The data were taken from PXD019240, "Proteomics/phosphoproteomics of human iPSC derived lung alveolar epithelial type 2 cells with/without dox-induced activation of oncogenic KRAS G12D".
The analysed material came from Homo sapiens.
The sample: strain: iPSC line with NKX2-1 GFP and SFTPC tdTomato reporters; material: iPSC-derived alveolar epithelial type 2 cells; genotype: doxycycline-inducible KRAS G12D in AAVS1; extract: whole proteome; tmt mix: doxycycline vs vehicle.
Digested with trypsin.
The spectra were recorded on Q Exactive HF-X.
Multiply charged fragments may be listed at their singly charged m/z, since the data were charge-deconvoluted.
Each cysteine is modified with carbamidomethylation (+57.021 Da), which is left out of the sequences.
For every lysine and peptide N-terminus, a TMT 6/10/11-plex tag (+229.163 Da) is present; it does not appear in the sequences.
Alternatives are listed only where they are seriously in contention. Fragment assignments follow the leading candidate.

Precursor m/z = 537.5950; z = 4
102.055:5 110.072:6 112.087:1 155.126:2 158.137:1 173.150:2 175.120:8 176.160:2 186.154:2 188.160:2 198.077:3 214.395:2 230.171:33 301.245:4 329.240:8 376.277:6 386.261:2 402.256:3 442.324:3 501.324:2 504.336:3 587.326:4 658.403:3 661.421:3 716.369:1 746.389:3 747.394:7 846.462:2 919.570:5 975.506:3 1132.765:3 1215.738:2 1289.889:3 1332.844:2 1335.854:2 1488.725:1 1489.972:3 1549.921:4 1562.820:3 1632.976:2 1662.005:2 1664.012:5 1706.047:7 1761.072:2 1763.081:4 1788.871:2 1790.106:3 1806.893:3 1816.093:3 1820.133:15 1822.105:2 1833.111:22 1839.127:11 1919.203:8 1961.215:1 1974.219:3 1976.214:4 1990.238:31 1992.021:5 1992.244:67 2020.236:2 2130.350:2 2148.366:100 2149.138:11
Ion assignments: intact tag 230.171; b1 329.240; y9 1706.047; y1 376.277; Imm-E 102.055; a1 301.245; y7 1489.972; y5 1289.889; b4 658.403; y2 504.336; b2 442.324; b7 1215.738
Matches:
- VISEAEKAKQK: 90%
Molecular formula: C85[13C]16H175N19[15N]4O26
Monoisotopic mass: 2146.3497 Da
Share of listed intensity explained: 17%
Bonds covered: 7 of 10
Species: Homo sapiens
Observed mass: 2146.351 Da
Order taken from the database: S3-E4, A5-E6, A8-K9